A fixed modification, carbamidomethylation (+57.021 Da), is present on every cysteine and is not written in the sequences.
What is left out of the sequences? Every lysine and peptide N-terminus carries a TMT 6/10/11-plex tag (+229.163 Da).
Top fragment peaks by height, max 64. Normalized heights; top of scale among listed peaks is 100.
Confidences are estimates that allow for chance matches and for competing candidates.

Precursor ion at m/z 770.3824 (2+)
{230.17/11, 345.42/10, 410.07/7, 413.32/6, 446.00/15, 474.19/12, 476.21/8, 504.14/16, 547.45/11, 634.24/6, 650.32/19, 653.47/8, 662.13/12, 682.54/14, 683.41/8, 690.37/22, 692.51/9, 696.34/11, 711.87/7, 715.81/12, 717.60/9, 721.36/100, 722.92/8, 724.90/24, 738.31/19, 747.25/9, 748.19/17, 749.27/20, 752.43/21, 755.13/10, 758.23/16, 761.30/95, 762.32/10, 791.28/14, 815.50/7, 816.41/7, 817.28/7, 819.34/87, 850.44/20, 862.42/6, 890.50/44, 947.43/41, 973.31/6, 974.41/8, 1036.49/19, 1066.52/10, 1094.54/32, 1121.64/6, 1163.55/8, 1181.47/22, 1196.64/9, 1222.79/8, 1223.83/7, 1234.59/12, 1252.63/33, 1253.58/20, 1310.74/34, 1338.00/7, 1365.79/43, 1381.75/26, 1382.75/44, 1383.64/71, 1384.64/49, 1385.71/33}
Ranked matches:
#1 GGCWEAGFSALR	near certain, 99%
Modifications: only the fixed ones; Chemical formula: C65[13C]4H103N18[15N]O19S; Calculated mass: 1538.7503 Da; Mass error: -0.0 ppm; Cleavages seen: 11 of 11; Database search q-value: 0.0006; Protein: Uncharacterized protein (PAPYR_4159, A0ABQ8UP12); Species: Paratrimastix pyriformis; Measured neutral mass: 1538.750 Da
Assigned peaks:
{230.17/11 ?, 345.42/10 ?, 410.07/7 ?, 413.32/6 ?, 446.00/15 ?, 474.19/12 ?, 476.21/8 a(3), 504.14/16 b(3), 547.45/11 ?, 634.24/6 ?, 650.32/19 y(6), 653.47/8 ?, 662.13/12 ?, 682.54/14 ?, 683.41/8 ?, 690.37/22 b(4), 692.51/9 ?, 696.34/11 ?, 711.87/7 ?, 715.81/12 ?, 717.60/9 ?, 721.36/100 y(7), 722.92/8 ?, 724.90/24 ?, 738.31/19 ?, 747.25/9 ?, 748.19/17 ?, 749.27/20 ?, 752.43/21 ?, 755.13/10 ?, 758.23/16 ?, 761.30/95 precursor-18^2+, 762.32/10 ?, 791.28/14 ?, 815.50/7 ?, 816.41/7 ?, 817.28/7 ?, 819.34/87 b(5), 850.44/20 y(8), 862.42/6 a(6), 890.50/44 b(6), 947.43/41 b(7), 973.31/6 ?, 974.41/8 ?, 1036.49/19 y(9), 1066.52/10 a(8), 1094.54/32 b(8), 1121.64/6 ?, 1163.55/8 b(9)-18, 1181.47/22 b(9), 1196.64/9 y(10), 1222.79/8 ?, 1223.83/7 ?, 1234.59/12 b(10)-18, 1252.63/33 b(10), 1253.58/20 y(11), 1310.74/34 ?, 1338.00/7 ?, 1365.79/43 b(11), 1381.75/26 ?, 1382.75/44 ?, 1383.64/71 ?, 1384.64/49 ?, 1385.71/33 ?}

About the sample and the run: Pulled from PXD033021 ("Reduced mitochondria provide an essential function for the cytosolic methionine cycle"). The sample originates from Paratrimastix pyriformis. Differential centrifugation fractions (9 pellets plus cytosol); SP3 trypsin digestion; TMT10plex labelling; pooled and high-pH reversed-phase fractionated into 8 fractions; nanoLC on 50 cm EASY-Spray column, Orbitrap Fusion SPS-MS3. Sample details: material: cells; tmt channels: differential centrifugation subcellular fractions (LOPIT). The sample was digested using trypsin. Instrument used: Orbitrap Fusion. Fragmentation used: CID. Low-resolution MS/MS; allow 0.5 m/z on fragment masses.